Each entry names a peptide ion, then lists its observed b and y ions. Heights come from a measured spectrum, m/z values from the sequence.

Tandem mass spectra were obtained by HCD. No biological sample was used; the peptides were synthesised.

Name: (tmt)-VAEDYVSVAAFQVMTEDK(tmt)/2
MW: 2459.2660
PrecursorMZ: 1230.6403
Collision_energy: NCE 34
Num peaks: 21
329.239 33 b1
376.276 100 y1
400.276 13 b2
491.303 19 y2
529.318 17 b3
644.345 95 b4
721.393 19 y4
807.409 42 b5
852.433 29 y5
906.477 51 b6
951.502 12 y6
993.509 30 b7
1079.560 16 y7
1092.578 12 b8
1163.615 28 b9
1226.629 20 y8
1234.652 22 b10
1297.666 17 y9
1368.703 34 y10
1467.771 13 y11
1554.803 20 y12

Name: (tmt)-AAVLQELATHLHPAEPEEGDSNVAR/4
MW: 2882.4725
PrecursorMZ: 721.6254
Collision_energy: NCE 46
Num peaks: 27
175.119 20 y1
246.156 7 y2
301.207 16 b1
345.224 4 y3
372.244 55 b2
459.267 4 y4
471.313 100 b3
537.247 1 y10(2+)
546.299 44 y5
584.397 49 b4
632.367 6 b10(2+)
661.326 5 y6
688.909 3 b11(2+)
712.456 23 b5
718.348 21 y7
757.438 2 b12(2+)
841.498 32 b6
847.390 18 y8
954.582 9 b7
976.433 10 y9
1025.619 9 b8
1073.486 20 y10
1126.667 8 b9
1202.528 2 y11
1273.566 2 y12
1370.618 8 y13
1507.677 1 y14

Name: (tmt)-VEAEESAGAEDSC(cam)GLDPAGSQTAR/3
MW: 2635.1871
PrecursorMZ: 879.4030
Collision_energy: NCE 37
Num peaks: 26
175.119 9 y1
246.156 3 y2
329.239 6 b1
347.204 3 y3
394.206 5 y8(2+)
458.281 7 b2
475.262 2 y4
529.318 7 b3
562.294 3 y5
619.316 13 y6
658.361 14 b4
690.353 6 y7
787.404 100 y8
874.436 14 b6
902.433 16 y9
945.473 12 b7
1002.494 15 b8
1015.517 3 y10
1072.538 10 y11
1073.531 14 b9
1202.574 7 b10
1232.569 4 y12
1317.601 6 b11
1319.601 4 y13
1404.633 2 b12
1434.628 2 y14

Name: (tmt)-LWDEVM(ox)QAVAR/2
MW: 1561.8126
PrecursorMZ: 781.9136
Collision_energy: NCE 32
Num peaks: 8
175.119 40 y1
343.254 80 b1
529.334 20 b2
644.361 100 b3
872.472 30 b5
919.467 40 y8
1034.494 10 y9
1220.573 30 y10

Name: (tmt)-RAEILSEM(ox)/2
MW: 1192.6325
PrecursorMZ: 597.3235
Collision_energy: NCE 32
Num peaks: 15
166.053 48 y1
295.096 6 y2
350.221 14 b4(2+)
382.128 6 y3
386.271 4 b1
406.763 33 b5(2+)
450.279 32 b6(2+)
457.308 2 b2
495.212 2 y4
514.801 100 b7(2+)
586.351 18 b3
699.435 21 b4
812.519 40 b5
899.551 25 b6
1028.594 29 b7

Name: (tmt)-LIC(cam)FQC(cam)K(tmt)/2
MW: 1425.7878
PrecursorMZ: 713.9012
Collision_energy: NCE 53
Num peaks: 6
343.254 100 b1
376.276 14 y1
456.338 25 b2
536.306 9 y2
616.369 11 b3
664.365 3 y3

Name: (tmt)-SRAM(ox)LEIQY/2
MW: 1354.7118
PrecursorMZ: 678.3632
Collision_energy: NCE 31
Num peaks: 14
182.081 22 y1
310.140 27 y2
346.192 4 b4(2+)
402.734 4 b5(2+)
423.224 5 y3
467.255 87 b6(2+)
473.303 7 b2
523.797 45 b7(2+)
544.340 4 b3
587.826 100 b8(2+)
804.460 4 b5
933.503 44 b6
1046.587 27 b7
1174.645 4 b8

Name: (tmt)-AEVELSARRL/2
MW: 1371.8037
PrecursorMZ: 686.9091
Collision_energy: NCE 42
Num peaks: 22
132.102 1 y1
288.203 49 y2
301.207 53 b1
301.690 1 y5(2+)
358.232 1 y6(2+)
430.250 100 b2
444.304 6 y3
472.288 4 y8(2+)
515.341 4 y4
529.318 44 b3
536.809 1 y9(2+)
543.311 26 b8(2+)
602.373 7 y5
621.362 37 b9(2+)
658.361 90 b4
715.457 15 y6
771.445 37 b5
844.500 4 y7
858.477 22 b6
929.514 15 b7
943.568 6 y8
1072.611 4 y9

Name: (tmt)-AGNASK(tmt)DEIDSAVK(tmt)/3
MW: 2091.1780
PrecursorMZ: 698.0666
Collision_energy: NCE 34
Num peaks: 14
301.207 17 b1
376.276 33 y1
475.344 17 y2
551.816 67 b7(2+)
616.338 50 b8(2+)
633.413 67 y4
672.880 17 b9(2+)
730.393 100 b10(2+)
748.440 17 y5
773.909 17 b11(2+)
809.428 33 b12(2+)
858.962 17 b13(2+)
896.496 17 y13(2+)
990.567 17 y7

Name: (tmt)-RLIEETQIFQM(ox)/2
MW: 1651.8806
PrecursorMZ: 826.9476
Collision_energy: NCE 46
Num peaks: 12
166.053 74 y1
294.112 11 y2
386.271 75 b1
435.766 84 b5(2+)
486.290 48 b6(2+)
499.355 23 b2
550.319 98 b7(2+)
612.439 21 b3
741.482 74 b4
870.525 87 b5
971.572 95 b6
1099.631 100 b7

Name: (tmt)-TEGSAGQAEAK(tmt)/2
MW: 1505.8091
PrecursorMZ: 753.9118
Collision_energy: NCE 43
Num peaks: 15
331.218 62 b1
376.276 96 y1
447.313 100 y2
460.260 84 b2
517.282 40 b3
604.314 65 b4
647.393 65 y4
675.351 48 b5
732.373 53 b6
832.473 39 y6
860.431 71 b7
903.510 28 y7
931.468 30 b8
1047.563 18 y9
1060.511 36 b9

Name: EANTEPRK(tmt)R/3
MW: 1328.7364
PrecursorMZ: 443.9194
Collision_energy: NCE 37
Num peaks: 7
175.119 66 y1
201.087 11 b2
393.269 100 y4(2+)
508.314 34 y6(2+)
565.336 79 y7(2+)
578.320 16 b8(2+)
600.854 47 y8(2+)

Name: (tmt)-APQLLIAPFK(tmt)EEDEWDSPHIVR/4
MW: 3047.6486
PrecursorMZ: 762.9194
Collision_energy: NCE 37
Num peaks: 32
175.119 11 y1
262.669 4 y4(2+)
274.187 5 y2
301.207 17 b1
311.195 3 y5(2+)
354.711 1 y6(2+)
387.271 4 y3
524.330 4 y4
526.319 61 b3
621.383 14 y5
639.403 100 b4
705.023 5 y15(3+)
708.415 44 y6
728.702 2 y16(3+)
752.487 64 b5
823.442 11 y7
865.571 10 b6
934.971 7 y13(2+)
936.608 6 b7
956.053 2 b13(2+)
1008.505 7 y14(2+)
1009.521 11 y8
1020.575 3 b14(2+)
1057.031 65 y15(2+)
1092.550 23 y16(2+)
1138.564 11 y9
1149.092 13 y17(2+)
1171.128 1 b16(2+)
1205.634 3 y18(2+)
1253.591 5 y10
1382.634 2 y11
1511.676 3 y12

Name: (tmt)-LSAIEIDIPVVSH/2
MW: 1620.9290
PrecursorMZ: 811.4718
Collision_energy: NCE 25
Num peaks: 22
156.077 72 y1
243.109 100 y2
342.177 44 y3
343.254 9 b1
430.286 4 b2
441.246 2 y4
501.323 6 b3
538.298 58 y5
614.407 11 b4
651.382 21 y6
743.450 12 b5
766.409 2 y7
856.534 8 b6
879.493 2 y8
971.561 48 b7
1008.536 1 y9
1084.645 59 b8
1181.698 2 b9
1279.689 2 y12
1280.766 9 b10
1379.835 6 b11
1466.867 2 b12